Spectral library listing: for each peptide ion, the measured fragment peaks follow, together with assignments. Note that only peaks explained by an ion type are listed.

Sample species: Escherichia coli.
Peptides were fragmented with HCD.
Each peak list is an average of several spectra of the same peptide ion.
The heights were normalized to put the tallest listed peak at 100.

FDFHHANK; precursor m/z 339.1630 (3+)
(110.071, 25) [imm H]
(120.081, 100) [imm F]
(129.102, 30) [y_1-H2O]
(130.086, 11) [y_1-NH3]
(147.113, 17) [y_1]
(209.106, 4) [int(HA)]
(235.109, 9) [a_2]
(261.156, 3) [y_2]
(263.103, 1) [b_2]
(275.125, 3) [int(HH)]
(285.135, 3) [int(FH)]
(303.657, 6) [y_5++]
(323.147, 1) [int(HAN)]
(332.194, 3) [y_3]
(377.194, 4) [y_6++]
(400.162, 4) [int(DFH)]
(434.707, 4) [y_7++]
(451.239, 1) [y_4-H2O]
(469.250, 6) [y_4]
Confidence in the match: confident

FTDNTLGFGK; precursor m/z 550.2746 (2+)
(84.081, 28) [imm K-NH3]
(86.097, 67) [imm L/I]
(87.056, 3) [imm N]
(120.081, 100) [imm F]
(129.102, 26) [y_1-H2O]
(130.086, 7) [y_1-NH3]
(143.118, 8) [int(LG-CO)]
(147.113, 11) [y_1]
(171.113, 4) [int(LG)]
(187.108, 3) [y_2-NH3]
(189.087, 3) [int(TD-CO)]
(204.134, 12) [y_2]
(215.139, 3) [int(TL)]
(217.081, 7) [int(TD)]
(221.128, 28) [a_2]
(231.113, 4) [b_2-H2O]
(249.123, 8) [b_2]
(272.160, 3) [int(TLG)]
(351.203, 7) [y_3]
(408.224, 15) [y_4]
(521.309, 6) [y_5]
(622.356, 4) [y_6]
(736.398, 5) [y_7]
(851.425, 13) [y_8]
(952.472, 6) [y_9]
Confidence in the match: confident